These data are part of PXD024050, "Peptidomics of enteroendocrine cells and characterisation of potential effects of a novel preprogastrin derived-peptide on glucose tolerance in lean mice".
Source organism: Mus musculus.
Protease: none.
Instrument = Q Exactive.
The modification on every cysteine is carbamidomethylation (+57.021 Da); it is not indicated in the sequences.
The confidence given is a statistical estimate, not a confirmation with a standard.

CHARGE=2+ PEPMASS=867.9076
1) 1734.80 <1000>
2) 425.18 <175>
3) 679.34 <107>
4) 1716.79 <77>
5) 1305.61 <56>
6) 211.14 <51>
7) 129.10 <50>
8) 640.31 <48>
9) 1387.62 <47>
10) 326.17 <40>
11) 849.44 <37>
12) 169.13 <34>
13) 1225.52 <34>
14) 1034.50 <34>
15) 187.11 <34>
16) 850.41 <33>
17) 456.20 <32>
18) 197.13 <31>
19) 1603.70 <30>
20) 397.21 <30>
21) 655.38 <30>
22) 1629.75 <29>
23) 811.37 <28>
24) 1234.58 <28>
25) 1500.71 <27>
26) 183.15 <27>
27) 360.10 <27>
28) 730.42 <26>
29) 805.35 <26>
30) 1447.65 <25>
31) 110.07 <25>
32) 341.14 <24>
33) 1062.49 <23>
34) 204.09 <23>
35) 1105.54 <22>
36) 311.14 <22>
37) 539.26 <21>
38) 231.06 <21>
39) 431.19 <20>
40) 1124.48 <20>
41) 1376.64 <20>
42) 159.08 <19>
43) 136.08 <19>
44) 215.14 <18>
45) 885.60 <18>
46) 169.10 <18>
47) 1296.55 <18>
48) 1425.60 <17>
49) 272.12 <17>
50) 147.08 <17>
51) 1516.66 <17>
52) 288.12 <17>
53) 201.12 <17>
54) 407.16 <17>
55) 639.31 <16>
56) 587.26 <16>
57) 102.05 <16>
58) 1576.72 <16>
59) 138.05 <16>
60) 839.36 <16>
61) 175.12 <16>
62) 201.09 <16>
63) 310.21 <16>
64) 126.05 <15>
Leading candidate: IPVEATGNNCPPHIES (confident)
Theoretical neutral mass: 1733.8043 Da; Intensity explained: 52%; Bonds covered: 11 of 15; Order taken from the database: G7-N9, P11-H13
Explained peaks: y6 679.34; y7 839.36; y10 1124.48; y11 1225.52; y12 1296.55; y13 1425.60; y15++ 811.37; b2 211.14; b3 310.21; b13 1387.62; b14 1500.71; b15 1629.75; y15-H2O 1603.70; a2 183.15; parent 1734.80; E immonium 102.05; H immonium 110.07